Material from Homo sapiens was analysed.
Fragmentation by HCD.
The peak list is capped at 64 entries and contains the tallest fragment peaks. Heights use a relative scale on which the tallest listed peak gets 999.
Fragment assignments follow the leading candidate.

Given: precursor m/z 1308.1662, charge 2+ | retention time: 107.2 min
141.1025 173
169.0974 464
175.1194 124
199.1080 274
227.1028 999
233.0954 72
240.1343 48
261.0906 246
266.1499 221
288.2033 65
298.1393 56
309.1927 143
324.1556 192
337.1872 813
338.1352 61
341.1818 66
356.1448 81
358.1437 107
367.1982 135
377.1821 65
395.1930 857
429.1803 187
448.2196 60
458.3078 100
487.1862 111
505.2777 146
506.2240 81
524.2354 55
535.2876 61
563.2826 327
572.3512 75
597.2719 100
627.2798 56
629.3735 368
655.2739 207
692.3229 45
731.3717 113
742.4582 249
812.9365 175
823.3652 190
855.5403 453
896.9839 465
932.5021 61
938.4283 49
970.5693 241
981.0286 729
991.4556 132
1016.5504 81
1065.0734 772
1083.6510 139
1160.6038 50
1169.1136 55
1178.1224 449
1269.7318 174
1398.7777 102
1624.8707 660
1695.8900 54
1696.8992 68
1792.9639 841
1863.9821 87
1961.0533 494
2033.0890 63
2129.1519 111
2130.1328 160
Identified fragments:
EP internal	227.10
PEPA internal	395.19
y16	1792.96
PAPA internal	337.19
y20^2+	1065.07
y18^2+	981.03
y14	1624.87
y18	1961.05
y16^2+	896.98
PA internal	169.10
y8	855.54
y22^2+	1178.12
y6	629.37
PEPAPA internal	563.28
EP-CO internal	199.11
y7	742.46
b2	261.09
y9	970.57
PAP internal	266.15
b6	655.27
PEP internal	324.16
b8	823.37
y14^2+	812.94
y11	1269.73
PA-CO internal	141.10
PAPAPA internal	505.28
y10	1083.65
b10	991.46
y1	175.12
y20	2129.15
b4	487.19
b3	358.14
y12	1398.78
y4	458.31
y17	1863.98
EPE internal	356.14
y19^2+	1016.55
y5	572.35
a2	233.10
y2	288.20
EPE-H2O internal	338.14
y17^2+	932.50
a6	627.28
EPA internal	298.14
PAPEE internal	524.24
y22-H2O^2+	1169.11
APA internal	240.13
Proposed sequence: MEPEPAPAPAPEEWLDILGNGLLR
Est. probability: 99%
Modifications: none
Mass error: +3.0 ppm
Intensity explained: 90%
Source protein: Peptidyl-prolyl cis-trans isomerase FKBP8 (FKBP8, Q14318)
Protein positions: 80-103
Protein's organism: Homo sapiens
Neutral mass: 2614.318 Da
Residues the ladder does not order: M1-E2, P9-A10, P11-E12, G21-L22